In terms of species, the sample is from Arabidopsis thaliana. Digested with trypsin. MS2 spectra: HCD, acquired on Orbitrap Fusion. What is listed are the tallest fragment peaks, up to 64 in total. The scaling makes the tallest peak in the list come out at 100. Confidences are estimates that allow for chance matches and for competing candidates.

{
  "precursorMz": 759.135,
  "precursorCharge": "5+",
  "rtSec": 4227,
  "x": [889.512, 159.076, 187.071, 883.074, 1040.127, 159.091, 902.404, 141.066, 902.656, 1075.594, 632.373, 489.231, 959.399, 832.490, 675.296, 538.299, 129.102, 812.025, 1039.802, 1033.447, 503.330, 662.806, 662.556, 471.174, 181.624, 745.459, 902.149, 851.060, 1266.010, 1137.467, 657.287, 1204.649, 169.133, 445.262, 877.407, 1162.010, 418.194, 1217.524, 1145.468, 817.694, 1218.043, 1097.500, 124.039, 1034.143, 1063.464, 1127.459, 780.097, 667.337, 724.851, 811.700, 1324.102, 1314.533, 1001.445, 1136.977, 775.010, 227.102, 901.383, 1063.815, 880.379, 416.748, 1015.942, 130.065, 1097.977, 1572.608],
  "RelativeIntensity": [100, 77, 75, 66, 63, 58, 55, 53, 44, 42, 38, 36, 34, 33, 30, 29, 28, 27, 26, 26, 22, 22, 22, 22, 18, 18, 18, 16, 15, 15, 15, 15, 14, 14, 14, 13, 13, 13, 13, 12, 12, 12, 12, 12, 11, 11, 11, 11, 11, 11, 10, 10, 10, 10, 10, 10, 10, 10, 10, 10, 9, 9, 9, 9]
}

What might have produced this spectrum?
GESSDKAPEEDPVQEKEEDDEDEEWGSLESLRK
Match probability: 99%

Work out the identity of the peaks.
129.102 y1-H2O | 159.076 a2 | 159.091 immonium W | 187.071 b2 | 227.102 internal PE | 416.748 y7 2+ | 418.194 internal SSDK | 445.262 y8 2+ | 471.174 internal PEED | 503.330 y4 | 538.299 y9 2+ | 632.373 y5 | 657.287 b7-H2O | 667.337 y11 2+ | 675.296 b7 | 724.851 y12 2+ | 745.459 y6 | 775.010 y19 3+ | 817.694 y20 3+ | 832.490 y7 | 883.074 y22 3+ | 889.512 y8 | 901.383 b9 | 1033.447 y17 2+ | 1039.802 y26 3+ | 1040.127 y26 3+ iso1 | 1063.464 y27 3+ | 1075.594 y9 | 1097.500 y18 2+ | 1127.459 b11-H2O | 1145.468 b11 | 1162.010 y19 2+ | 1204.649 y10 | 1217.524 y20-NH3 2+ | 1324.102 y22 2+

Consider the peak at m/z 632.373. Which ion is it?
The signal at m/z 632.373 is annotated y5: the last 5 residues (ESLRK), charge 1+.